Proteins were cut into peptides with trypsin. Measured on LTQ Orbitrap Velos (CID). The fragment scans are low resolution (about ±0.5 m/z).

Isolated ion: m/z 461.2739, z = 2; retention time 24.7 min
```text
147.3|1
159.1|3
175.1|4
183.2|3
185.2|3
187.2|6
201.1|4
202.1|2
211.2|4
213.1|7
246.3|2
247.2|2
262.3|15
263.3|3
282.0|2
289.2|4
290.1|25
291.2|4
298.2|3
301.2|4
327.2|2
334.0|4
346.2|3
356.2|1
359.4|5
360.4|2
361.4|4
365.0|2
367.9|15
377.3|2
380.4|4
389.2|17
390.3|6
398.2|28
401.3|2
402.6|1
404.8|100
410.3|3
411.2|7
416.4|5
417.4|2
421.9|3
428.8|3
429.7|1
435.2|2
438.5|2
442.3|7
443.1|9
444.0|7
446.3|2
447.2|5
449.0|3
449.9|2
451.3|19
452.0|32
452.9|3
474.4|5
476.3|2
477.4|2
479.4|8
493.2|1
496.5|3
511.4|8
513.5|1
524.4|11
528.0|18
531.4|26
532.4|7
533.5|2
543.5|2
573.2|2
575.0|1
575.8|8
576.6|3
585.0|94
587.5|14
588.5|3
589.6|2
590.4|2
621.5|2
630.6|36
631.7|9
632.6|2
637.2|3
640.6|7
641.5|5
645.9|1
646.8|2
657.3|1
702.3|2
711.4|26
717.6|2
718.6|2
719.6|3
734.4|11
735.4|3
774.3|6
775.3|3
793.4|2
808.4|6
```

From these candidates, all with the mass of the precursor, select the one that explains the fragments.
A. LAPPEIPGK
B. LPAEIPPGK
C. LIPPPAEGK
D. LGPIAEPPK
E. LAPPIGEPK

Choose B, LPAEIPPGK.

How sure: confident
Assigned peaks: 183.2 -> a2 | 187.2 -> y2-NH3 | 211.2 -> b2 | 301.2 -> y3 | 398.2 -> y4 | 404.8 -> y8²⁺ | 411.2 -> b4 | 452.0 -> precursor-H2O²⁺ | 511.4 -> y5 | 524.4 -> b5 | 621.5 -> b6 | 640.6 -> y6 | 711.4 -> y7